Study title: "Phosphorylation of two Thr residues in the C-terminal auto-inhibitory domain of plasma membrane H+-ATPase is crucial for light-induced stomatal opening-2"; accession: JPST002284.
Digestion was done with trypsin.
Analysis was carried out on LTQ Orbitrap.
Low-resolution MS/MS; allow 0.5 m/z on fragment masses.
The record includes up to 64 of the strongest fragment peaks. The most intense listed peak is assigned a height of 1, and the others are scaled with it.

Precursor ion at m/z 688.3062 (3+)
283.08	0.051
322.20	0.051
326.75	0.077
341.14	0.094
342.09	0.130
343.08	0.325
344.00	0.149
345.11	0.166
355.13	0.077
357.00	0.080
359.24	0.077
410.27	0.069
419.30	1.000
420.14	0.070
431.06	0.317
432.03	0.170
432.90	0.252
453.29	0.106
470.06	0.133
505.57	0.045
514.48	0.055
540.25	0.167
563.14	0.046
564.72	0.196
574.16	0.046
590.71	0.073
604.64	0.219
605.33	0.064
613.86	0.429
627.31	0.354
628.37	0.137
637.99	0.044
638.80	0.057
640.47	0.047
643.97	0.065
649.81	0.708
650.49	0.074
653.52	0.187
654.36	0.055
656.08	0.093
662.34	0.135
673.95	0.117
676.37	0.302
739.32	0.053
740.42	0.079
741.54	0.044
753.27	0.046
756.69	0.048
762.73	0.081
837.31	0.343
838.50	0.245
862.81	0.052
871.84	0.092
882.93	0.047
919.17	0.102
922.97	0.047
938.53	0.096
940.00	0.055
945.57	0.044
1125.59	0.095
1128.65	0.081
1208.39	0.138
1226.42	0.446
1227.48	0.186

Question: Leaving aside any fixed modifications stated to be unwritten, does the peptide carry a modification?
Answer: Reportable modification: yes; phosphorylation on S6.

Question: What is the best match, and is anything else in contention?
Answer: IIKDES(ph)DDETPISSMFR, probability 99%

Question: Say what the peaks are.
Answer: y2 at 322.20 | y4 at 540.25 | y5 at 627.31 | y6 at 740.42 | y7 at 837.31 | y7²⁺ at 419.30 | y8 at 938.53 | y15²⁺ at 919.17 | b3 at 355.13 | b9 at 1125.59 | b9²⁺ at 563.14 | b10 at 1226.42 | b10²⁺ at 613.86 | b11²⁺ at 662.34 | b13²⁺ at 762.73 | b15²⁺ at 871.84 | b9-H3PO4²⁺ at 514.48 | b10-H2O at 1208.39 | b10-H3PO4²⁺ at 564.72 | b10-H2O²⁺ at 604.64 | b13-H2O²⁺ at 753.27 | b14-H3PO4²⁺ at 756.69 | y3 or b4-NH3 at 453.29 | y8²⁺ or b4 at 470.06 | precursor-H3PO4³⁺ at 656.08 | y5 isotope at 628.37 | y6 isotope at 741.54 | b10 isotope at 1227.48

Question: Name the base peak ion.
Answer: At m/z 419.30 the ion is y7²⁺, which denotes the last 7 residues (PISSMFR), charge 2+.

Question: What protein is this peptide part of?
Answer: DNA topoisomerase 1 alpha (TOP1A, P30181), residues 165 to 181; it is shared, with other genes numbering 4.